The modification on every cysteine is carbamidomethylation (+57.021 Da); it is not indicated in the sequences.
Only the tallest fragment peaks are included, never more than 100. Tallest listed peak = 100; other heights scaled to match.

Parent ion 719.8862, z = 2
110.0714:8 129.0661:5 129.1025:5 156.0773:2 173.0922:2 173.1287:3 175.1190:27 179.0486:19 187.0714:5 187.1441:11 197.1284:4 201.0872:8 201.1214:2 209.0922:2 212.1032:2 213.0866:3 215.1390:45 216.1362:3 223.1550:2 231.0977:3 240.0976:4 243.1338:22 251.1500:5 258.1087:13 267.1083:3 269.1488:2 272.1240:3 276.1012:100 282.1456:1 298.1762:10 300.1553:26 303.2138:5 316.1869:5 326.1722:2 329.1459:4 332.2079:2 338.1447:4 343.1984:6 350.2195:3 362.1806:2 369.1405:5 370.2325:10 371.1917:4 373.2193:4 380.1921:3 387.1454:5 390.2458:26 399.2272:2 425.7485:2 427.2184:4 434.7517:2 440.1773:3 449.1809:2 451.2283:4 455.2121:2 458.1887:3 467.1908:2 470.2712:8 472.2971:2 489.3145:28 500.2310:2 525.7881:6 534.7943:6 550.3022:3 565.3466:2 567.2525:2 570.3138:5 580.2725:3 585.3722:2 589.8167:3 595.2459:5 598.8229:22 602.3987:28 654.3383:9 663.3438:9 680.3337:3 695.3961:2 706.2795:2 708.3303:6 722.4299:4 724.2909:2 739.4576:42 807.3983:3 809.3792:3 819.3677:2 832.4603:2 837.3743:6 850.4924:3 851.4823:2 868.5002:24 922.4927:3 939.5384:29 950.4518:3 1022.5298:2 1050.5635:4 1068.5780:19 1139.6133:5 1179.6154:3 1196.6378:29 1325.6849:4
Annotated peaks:
a2: 215.14
y6: 739.46
y8: 939.54
y11: 1196.64
y5: 602.40
y4: 489.31
y1: 175.12
b3: 300.16
y3: 390.25
y7: 868.50
b2: 243.13
y11++: 598.82
y9: 1068.58
internal EGA: 258.11
y6++: 370.23
y12++: 663.34
y12-H2O++: 654.34
internal AE: 201.09
imm H: 110.07
y8++: 470.27
b8: 837.37
a4: 343.20
y9++: 534.79
y9-H2O++: 525.79
internal GA: 129.07
y2: 303.21
internal HL: 251.15
internal EG: 187.07
y10: 1139.61
y10++: 570.31
y12: 1325.68
internal AEH: 338.14
b4: 371.19
internal AEHL: 451.23
y9-H2O: 1050.56
y6-NH3: 722.43
y3-NH3: 373.22
internal GAEA: 329.15
internal EGA-H2O: 240.10
a8: 809.38
internal SK: 216.14
b9: 950.45
y11-H2O++: 589.82
internal EH: 267.11
internal EHL: 380.19
y11-NH3: 1179.62
internal AEA: 272.12
internal HLV: 350.22
y7-H2O: 850.49
internal HL-CO: 223.16
y7-H2O++: 425.75
y7++: 434.75
y5-NH3: 585.37
internal AE-CO: 173.09
b5: 500.23
internal EHL-H2O: 362.18
b8-H2O: 819.37
internal EAEH: 467.19
b3-H2O: 282.15
Candidate: LEGAEAEHLVSKR - 99%
Modified residues: none
Elemental formula: C61H103N19O21
Calculated mass: 1437.7576 Da
Share of listed intensity explained: 70%
Cleavages seen: 12 of 12

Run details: The sample: run type: standard. Spectra were acquired by HCD fragmentation. These are synthetic peptides, not a digest.